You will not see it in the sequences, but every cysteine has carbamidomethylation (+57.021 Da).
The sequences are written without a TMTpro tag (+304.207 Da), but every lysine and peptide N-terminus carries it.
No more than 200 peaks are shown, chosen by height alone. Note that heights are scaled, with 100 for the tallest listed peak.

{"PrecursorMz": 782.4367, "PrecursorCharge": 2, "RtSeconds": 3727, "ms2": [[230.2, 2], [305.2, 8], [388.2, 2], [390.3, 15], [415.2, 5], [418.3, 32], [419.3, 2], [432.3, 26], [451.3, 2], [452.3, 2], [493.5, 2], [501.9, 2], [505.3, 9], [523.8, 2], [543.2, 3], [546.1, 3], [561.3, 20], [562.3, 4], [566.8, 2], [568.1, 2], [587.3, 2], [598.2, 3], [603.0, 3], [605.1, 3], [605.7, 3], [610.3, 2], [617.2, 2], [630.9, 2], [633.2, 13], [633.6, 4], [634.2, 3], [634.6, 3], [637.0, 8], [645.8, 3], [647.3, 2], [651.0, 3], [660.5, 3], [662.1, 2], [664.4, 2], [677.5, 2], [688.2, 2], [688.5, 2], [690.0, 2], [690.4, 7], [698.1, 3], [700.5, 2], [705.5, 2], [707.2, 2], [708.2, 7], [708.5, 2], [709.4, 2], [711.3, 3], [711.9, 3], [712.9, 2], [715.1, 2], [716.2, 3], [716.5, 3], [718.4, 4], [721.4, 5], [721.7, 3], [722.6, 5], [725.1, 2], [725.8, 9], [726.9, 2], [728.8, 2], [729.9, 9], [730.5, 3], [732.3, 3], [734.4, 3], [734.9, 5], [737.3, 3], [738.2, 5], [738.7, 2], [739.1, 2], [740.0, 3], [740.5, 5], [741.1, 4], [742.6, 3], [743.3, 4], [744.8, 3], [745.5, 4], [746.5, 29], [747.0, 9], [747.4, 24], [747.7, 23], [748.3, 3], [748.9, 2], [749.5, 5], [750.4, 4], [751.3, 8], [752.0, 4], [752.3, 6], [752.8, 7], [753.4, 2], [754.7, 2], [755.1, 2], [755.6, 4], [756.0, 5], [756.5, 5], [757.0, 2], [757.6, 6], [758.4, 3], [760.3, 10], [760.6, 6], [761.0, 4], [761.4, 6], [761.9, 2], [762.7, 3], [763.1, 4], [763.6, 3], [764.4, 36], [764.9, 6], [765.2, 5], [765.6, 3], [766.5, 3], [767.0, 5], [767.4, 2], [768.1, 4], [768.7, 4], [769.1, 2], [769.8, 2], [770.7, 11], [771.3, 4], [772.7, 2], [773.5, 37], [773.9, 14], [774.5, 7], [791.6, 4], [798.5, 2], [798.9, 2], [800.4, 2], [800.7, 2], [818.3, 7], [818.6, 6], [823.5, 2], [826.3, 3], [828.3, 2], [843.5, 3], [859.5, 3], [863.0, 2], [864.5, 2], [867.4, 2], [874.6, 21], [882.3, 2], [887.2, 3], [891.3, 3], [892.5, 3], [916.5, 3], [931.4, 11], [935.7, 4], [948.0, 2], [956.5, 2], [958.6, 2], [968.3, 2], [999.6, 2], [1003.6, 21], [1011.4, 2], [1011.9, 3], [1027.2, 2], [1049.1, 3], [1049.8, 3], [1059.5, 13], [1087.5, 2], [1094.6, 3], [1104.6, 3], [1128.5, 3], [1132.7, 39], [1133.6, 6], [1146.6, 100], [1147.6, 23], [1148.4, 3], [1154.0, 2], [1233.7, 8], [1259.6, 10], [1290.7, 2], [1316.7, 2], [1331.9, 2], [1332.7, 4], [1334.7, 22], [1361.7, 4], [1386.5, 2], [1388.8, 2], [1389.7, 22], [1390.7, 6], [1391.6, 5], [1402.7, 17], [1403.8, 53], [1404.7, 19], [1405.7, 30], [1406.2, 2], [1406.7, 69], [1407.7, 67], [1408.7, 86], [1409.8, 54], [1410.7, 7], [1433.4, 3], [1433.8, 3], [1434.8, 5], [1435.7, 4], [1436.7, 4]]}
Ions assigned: 432.3 y4, 561.3 y5, 690.4 y6, 931.4 y8, 1059.5 y9, 1146.6 y10, 418.3 b1, 505.3 b2, 746.5 b4, 874.6 b5, 1003.6 b6, 1132.7 b7, 1233.7 b8, 1290.7 b9, 1389.7 b10, 800.4 y7-H2O, 390.3 a1, 773.5 p-H2O 2+, 419.3 b1 13C, 562.3 y5 13C, 1133.6 b7 13C, 1147.6 y10 13C, 1390.7 b10 13C
Best candidate: ISQLQEETGVR
Match confidence: almost certain
Monoisotopic mass: 1562.8589 Da
Explained intensity: 29%
Bonds covered: 10 of 10
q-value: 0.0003
From protein: Trk system potassium uptake protein TrkA (KY5_6008c, A0A291QHN4)
Residues: 168-178
Organism: Streptomyces formicae
Precursor neutral mass: 1562.859 Da
Order not shown by the fragments: none

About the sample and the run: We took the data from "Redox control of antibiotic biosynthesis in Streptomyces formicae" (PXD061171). Sample from Streptomyces formicae. Experimental condition: material: whole-cell biomass; medium: SFM agar; time: 5 days growth. Digestion of the proteins employed trypsin. The fragmentation method was CID, and the measurements were made on Orbitrap Eclipse. MS2 resolution: low (0.5 m/z tolerance).